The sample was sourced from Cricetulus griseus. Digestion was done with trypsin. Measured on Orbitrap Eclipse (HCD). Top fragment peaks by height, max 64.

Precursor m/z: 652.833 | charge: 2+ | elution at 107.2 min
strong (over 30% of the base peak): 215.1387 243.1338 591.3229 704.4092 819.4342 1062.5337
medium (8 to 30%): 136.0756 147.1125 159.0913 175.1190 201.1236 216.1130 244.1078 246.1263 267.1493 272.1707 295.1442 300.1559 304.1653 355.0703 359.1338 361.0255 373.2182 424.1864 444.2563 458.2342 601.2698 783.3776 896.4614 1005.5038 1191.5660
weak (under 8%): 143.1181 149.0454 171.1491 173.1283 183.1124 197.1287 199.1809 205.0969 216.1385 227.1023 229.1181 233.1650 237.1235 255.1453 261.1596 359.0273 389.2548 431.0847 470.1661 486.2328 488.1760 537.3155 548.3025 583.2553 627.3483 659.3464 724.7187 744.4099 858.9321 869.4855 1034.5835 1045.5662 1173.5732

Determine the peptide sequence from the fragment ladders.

A precursor at m/z 652.833 with charge 2+ means a neutral mass of 1303.651 Da.

Series: y; read from: C-terminus; start: water plus a proton (19.018):
y1 175.1190: +156.1012 = R
y2 272.1707: +97.0517 = P
y3 373.2182: +101.0475 = T
y4 444.2563: +71.0381 = A
y5 591.3229: +147.0666 = F
y6 704.4092: +113.0863 = L/I
y7 819.4342: +115.0250 = D
y8 1005.5038: +186.0696 = W
y9 1062.5337: +57.0299 = G
y10 1191.5660: +129.0323 = E
Going from the last y ion to the whole peptide (MH+): 113.09 = L/I

The b series is read from the N-terminus and starts from a proton (1.007):
b2 243.1338: +242.1265 = maybe E + L/I, or K + N; order not shown
b3 300.1559: +57.0221 = G
b4 486.2328: +186.0769 = W

The match is the peptide LEGWDLFATPR. Its calculated mass is 1303.656 Da. Caveat: nothing in these steps tells L from I.

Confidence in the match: very strong
Annotation: W immonium (159.0913); y1 (175.1190); internal-DL-CO (201.1236); a2 (215.1387); internal-GW-CO (216.1130); internal-DL (229.1181); internal-LF-CO (233.1650); b2 (243.1338); internal-GW (244.1078); y2-NH3 (255.1453); internal-LF (261.1596); y2 (272.1707); b3 (300.1559); internal-GWD (359.1338); y3 (373.2182); y4 (444.2563); b4 (486.2328); internal-EGWD (488.1760); b5-H2O (583.2553); y5 (591.3229); y6 (704.4092); y7 (819.4342); y8 (1005.5038); y9 (1062.5337); y10-H2O (1173.5732); y10 (1191.5660)
Likely co-fragmented peptide: VIHDNFGIVEGLM(ox)TTVHAITATQK, charge 4, m/z 653.59; its peaks: y1 (147.1125); y5 (548.3025); b7 (783.3776); y8 (869.4855); b8 (896.4614)